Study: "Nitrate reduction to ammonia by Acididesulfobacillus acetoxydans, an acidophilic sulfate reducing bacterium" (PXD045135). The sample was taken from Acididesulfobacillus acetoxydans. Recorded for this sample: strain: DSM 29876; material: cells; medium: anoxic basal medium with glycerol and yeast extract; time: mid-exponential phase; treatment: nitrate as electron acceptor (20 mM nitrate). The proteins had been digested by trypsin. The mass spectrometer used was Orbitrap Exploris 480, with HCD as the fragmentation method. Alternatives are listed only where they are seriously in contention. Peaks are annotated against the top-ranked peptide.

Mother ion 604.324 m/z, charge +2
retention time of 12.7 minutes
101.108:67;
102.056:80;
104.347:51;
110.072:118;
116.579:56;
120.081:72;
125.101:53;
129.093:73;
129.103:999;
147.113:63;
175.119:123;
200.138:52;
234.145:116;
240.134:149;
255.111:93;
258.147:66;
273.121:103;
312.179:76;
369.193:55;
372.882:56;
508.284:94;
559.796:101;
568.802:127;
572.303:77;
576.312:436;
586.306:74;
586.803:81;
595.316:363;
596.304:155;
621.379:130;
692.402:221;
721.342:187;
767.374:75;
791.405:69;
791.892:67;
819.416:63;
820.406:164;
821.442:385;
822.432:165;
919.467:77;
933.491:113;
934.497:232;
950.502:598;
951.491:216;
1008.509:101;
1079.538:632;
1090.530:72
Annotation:
* 1079.538 = y9
* 950.502 = y8
* 821.442 = y7
* 595.316 = precursor-H2O^2
* 692.402 = y6
* 240.134 = b2-H2O
* 621.379 = y5
* 559.796 = b9^2
* 508.284 = y4
* 102.056 = imm. E
* 101.108 = a1
* 258.147 = b2
Match: KEEEALVYRA - 0.99
Modified residues: none
Formula: C53H86N14O18
Calculated monoisotopic mass: 1206.6245 Da
Explained intensity: 38%
Backbone bonds with an ion: 7 of 9
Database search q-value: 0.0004
Source protein: Probable butyrate kinase (buk, A0A8S0WVZ8)
Location: 381-390
Protein's organism: Acididesulfobacillus acetoxydans